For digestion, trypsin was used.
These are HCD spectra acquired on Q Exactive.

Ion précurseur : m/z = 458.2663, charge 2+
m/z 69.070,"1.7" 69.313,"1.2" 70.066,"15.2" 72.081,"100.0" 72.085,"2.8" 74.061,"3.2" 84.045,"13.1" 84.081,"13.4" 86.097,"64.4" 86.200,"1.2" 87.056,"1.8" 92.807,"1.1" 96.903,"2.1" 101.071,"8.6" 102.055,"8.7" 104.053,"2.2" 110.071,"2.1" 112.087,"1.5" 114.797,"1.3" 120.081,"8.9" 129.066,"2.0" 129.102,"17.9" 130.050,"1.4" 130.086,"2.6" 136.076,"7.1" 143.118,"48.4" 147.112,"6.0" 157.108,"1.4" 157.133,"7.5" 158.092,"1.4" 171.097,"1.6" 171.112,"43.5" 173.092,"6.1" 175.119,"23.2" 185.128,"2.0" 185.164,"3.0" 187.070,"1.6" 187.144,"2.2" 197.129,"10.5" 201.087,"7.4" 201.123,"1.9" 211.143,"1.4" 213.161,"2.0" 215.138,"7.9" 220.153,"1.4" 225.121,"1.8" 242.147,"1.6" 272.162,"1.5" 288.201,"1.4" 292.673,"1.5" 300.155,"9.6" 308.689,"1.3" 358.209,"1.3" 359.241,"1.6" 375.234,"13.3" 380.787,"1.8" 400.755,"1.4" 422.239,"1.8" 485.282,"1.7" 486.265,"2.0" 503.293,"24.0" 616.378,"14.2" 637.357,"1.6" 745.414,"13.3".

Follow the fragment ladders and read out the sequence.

The precursor at m/z 458.2663, charge 2+, has a neutral mass of 914.518 Da.

y series, reading in from the C-terminus, initial value water plus a proton (19.018):
y1 175.119: +156.101 = R
y2 288.201: +113.082 = L/I
y3 375.234: +87.033 = S
y4 503.293: +128.059 = Q
y5 616.378: +113.085 = L/I
y6 745.414: +129.036 = E
Spacing between the final y ion and MH+: 170.11 = tentatively A + V, or G + L/I, order unknown

b ladder from the N-terminus, baseline proton = 1.007:
b2 171.112: +170.105 = tentatively A + V, or G + L/I, order unknown
b3 300.155: +129.043 = E

Partial sequence: <170.105>ELQSLR. Leu and Ile weigh the same, so both are written L.

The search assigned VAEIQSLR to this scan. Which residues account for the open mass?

The gap of 170.105 is VA, calculated 170.106.
Peptide mass: 914.519 Da (calculated).

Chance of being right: 0.99
Annotated peaks: V immonium = 72.081, E-H2O immonium = 84.045, L/I immonium = 86.097, Q immonium = 101.071, E immonium = 102.055, R-NH3 immonium = 112.087, a2 = 143.118, y1-H2O = 157.108, y1-NH3 = 158.092, b2 = 171.112, AE-CO internal = 173.092, y1 = 175.119, AE internal = 201.087, SL internal = 201.123, IQ internal = 242.147, a3 = 272.162, y2 = 288.201, b3 = 300.155, y5++ = 308.689, y3-NH3 = 358.209, y3 = 375.234, y4-H2O = 485.282, y4-NH3 = 486.265, y4 = 503.293, y5 = 616.378, y6 = 745.414